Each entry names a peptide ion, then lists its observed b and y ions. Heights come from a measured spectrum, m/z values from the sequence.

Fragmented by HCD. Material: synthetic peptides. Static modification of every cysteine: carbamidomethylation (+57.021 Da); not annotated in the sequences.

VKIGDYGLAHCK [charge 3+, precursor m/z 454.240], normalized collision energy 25
  147.113 (3) y1
  222.605 (2) y3^2
  228.171 (16) b2
  258.123 (6) y4^2
  307.143 (10) y2
  314.665 (4) y5^2
  338.687 (1) b6^2
  341.255 (5) b3
  343.176 (5) y6^2
  367.198 (1) b7^2
  423.740 (1) b8^2
  424.708 (18) y7^2
  444.202 (13) y3
  482.221 (5) y8^2
  510.732 (33) y9^2
  515.240 (21) y4
  527.788 (1) b10^2
  567.274 (100) y10^2
  607.803 (1) b11^2
  628.324 (5) y5
  631.322 (23) y11^2
  676.366 (1) b6
  685.345 (10) y6
  733.388 (9) b7
  846.472 (2) b8
  848.408 (4) y7
  917.509 (1) b9
  963.435 (2) y8
  1020.457 (5) y9

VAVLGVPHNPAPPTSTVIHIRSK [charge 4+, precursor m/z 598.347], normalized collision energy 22
  147.113 (1) y1
  171.113 (33) b2
  270.181 (30) b3
  377.240 (1) y6^2
  383.265 (10) b4
  440.287 (3) b5
  444.259 (2) b9^2
  445.930 (6) y12^3
  501.960 (1) y14^3
  528.303 (6) b11^2
  539.355 (3) b6
  585.660 (2) y16^3
  618.011 (31) y17^3
  619.864 (4) y11^2
  640.389 (1) y5
  651.034 (8) y18^3
  668.391 (38) y12^2
  670.041 (100) y19^3
  675.880 (2) b14^2
  703.909 (1) y13^2
  707.736 (80) y20^3
  740.759 (98) y21^3
  752.436 (16) y14^2
  764.438 (22) y22^3
  809.457 (3) y15^2
  887.510 (1) b9
  926.513 (5) y17^2
  1055.600 (2) b11

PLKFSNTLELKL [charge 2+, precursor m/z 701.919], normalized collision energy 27
  132.102 (23) y1
  211.144 (51) b2
  260.197 (63) y2
  339.239 (33) b3
  373.281 (24) y3
  486.307 (31) b4
  515.782 (24) b9^2
  596.850 (88) y10^2
  636.372 (70) b11^2
  653.392 (39) y11^2
  830.498 (14) y7
  917.530 (44) y8
  1030.557 (57) b9
  1064.599 (100) y9
  1143.641 (92) b10
  1192.694 (55) y10

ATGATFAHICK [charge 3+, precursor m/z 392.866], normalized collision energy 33
  147.113 (44) y1
  173.092 (41) b2
  230.114 (35) b3
  279.147 (20) y4^2
  307.143 (100) y2
  314.665 (16) y5^2
  388.200 (27) y6^2
  420.228 (68) y3
  438.723 (33) y7^2
  474.242 (11) y8^2
  502.753 (12) y9^2
  553.277 (2) y10^2
  557.286 (77) y4
  628.324 (97) y5
  775.392 (55) y6
  876.440 (32) y7
  947.477 (5) y8
  1004.498 (3) y9

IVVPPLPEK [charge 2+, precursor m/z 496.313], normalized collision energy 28
  147.113 (2) y1
  213.160 (85) b2
  276.155 (1) y2
  292.176 (1) y5^2
  312.228 (10) b3
  340.703 (38) y6^2
  373.208 (14) y3
  390.237 (7) y7^2
  409.281 (1) b4
  486.292 (1) y4
  583.345 (19) y5
  619.418 (1) b6
  680.398 (100) y6
  779.466 (38) y7
  878.535 (4) y8

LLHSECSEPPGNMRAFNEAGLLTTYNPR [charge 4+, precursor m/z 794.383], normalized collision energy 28
  175.119 (15) y1
  272.172 (11) y2
  364.234 (14) b3
  386.215 (8) y3
  549.278 (35) y4
  580.309 (7) b5
  650.326 (42) y5
  751.373 (100) y6
  827.372 (8) b7
  840.385 (5) b15^2
  842.402 (7) b23^3
  864.457 (40) y7
  956.414 (41) b8
  968.453 (12) b26^3
  984.491 (5) y17^2
  1035.462 (22) b18^2
  1061.529 (11) y19^2
  1070.981 (10) b19^2
  1099.491 (62) b20^2
  1110.055 (5) y20^2
  1156.033 (22) b21^2

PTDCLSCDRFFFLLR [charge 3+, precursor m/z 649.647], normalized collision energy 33
  175.119 (14) y1
  199.108 (10) b2
  288.203 (2) y2
  314.135 (5) b3
  401.287 (2) y3
  474.165 (3) b4
  499.800 (16) y7^2
  548.355 (3) y4
  553.224 (1) b9^2
  557.314 (2) y8^2
  587.249 (1) b5
  626.758 (1) b10^2
  637.329 (4) y9^2
  674.281 (1) b6
  680.845 (22) y10^2
  695.424 (3) y5
  700.292 (1) b11^2
  737.387 (14) y11^2
  773.826 (1) b12^2
  817.403 (48) y12^2
  842.492 (3) y6
  874.916 (71) y13^2
  925.440 (100) y14^2
  949.339 (1) b8
  998.593 (1) y7

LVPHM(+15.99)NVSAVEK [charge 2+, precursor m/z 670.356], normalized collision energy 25
  147.113 (1) y1
  213.160 (3) b2
  276.155 (2) y2
  515.753 (3) y9^2
  532.781 (3) b10^2
  564.279 (100) y10^2
  613.814 (1) y11^2
  746.404 (1) y7
  893.440 (2) y8
  894.450 (1) b8
  965.487 (1) b9
  1030.499 (1) y9
  1064.556 (1) b10
  1127.551 (6) y10

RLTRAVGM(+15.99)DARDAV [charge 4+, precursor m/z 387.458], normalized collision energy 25
  118.086 (13) y1
  301.173 (1) b8^3
  377.738 (30) b7^2
  415.228 (4) b11^3
  451.255 (8) b8^2
  453.570 (100) b12^3
  460.251 (15) y4
  477.249 (66) b13^3
  508.769 (23) b9^2
  531.289 (6) y5
  646.315 (5) y6

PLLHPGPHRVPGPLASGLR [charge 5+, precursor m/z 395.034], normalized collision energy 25
  173.116 (1) y3^2
  175.119 (5) y1
  211.144 (3) b2
  216.632 (4) y4^2
  231.147 (1) b4^2
  252.150 (1) y5^2
  288.203 (4) y2
  308.184 (2) b6^2
  324.228 (1) b3
  335.863 (1) b9^3
  345.224 (17) y3
  356.711 (1) b7^2
  357.219 (1) y7^2
  368.886 (2) b10^3
  385.730 (1) y8^2
  401.237 (1) b11^3
  420.244 (100) b12^3
  420.583 (64) y12^3
  425.240 (1) b8^2
  432.257 (36) y4
  452.595 (11) b13^3
  452.933 (6) y13^3
  461.287 (6) b4
  490.289 (10) b14^3
  503.291 (20) b9^2
  503.294 (20) y5
  504.292 (5) y15^3
  513.968 (2) b15^3
  552.825 (2) b10^2
  601.351 (1) b11^2
  615.361 (1) b6
  616.378 (3) y6
  629.862 (39) b12^2
  630.370 (26) y12^2
  678.388 (1) b13^2
  678.897 (1) y13^2
  734.930 (4) b14^2
  770.449 (1) b15^2
  770.452 (1) y8

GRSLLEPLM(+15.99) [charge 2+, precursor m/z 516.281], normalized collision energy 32
  166.053 (80) y1
  214.130 (1) b2
  264.169 (1) b5^2
  279.137 (15) y2
  301.162 (1) b3
  328.690 (3) b6^2
  376.190 (48) y3
  377.216 (13) b7^2
  414.246 (4) b4
  433.758 (1) b8^2
  505.233 (2) y4
  527.330 (18) b5
  656.373 (100) b6
  753.425 (5) b7
  866.509 (39) b8

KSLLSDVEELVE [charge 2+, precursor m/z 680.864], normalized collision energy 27
  148.060 (37) y1
  216.134 (1) b2
  247.129 (57) y2
  329.218 (1) b3
  360.213 (4) y3
  372.219 (1) b7^2
  436.740 (5) b8^2
  442.302 (7) b4
  489.255 (2) y4
  501.261 (36) b9^2
  529.334 (3) b5
  557.803 (30) b10^2
  607.337 (7) b11^2
  618.298 (1) y5
  644.361 (3) b6
  743.430 (9) b7
  872.472 (11) b8
  1001.515 (79) b9
  1114.599 (100) b10
  1213.667 (15) b11